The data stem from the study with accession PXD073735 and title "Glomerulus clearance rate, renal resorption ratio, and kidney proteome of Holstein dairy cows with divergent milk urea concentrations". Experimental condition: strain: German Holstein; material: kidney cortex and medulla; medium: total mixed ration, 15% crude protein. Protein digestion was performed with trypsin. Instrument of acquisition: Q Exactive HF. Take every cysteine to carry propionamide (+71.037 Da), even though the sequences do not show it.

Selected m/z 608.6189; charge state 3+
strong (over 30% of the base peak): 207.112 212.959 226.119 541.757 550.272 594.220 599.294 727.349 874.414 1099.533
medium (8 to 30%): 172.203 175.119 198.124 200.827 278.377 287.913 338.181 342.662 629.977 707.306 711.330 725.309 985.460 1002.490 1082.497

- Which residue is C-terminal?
  R, arginine.

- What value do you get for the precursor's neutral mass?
  1822.835 Da; that is (m/z − 1.00728) times 3.

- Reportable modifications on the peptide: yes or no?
  Affirmative: oxidation on M4.

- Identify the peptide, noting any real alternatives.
  SFEM(+15.99)TIPQFQNFYR, probability 0.99

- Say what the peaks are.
  175.119	y1
338.181	y2
599.294	y4
727.349	y5
874.414	y6
1002.490	y7
1099.533	y8
550.272	y8++
725.309	b6
985.460	y7-NH3
1082.497	y8-NH3
541.757	y8-NH3++
594.220	b5-H2O
707.306	b6-H2O
207.112	a2
198.124	internal PQ-CO
226.119	internal PQ

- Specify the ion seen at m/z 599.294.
  The peak at m/z 599.294 is assigned to y4, which represents the last 4 residues (NFYR), charge 1+.

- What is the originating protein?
  COMM domain-containing protein 6 (COMMD6, Q2KIY0), residues 60 to 73 (not unique: other genes encoding it, 1).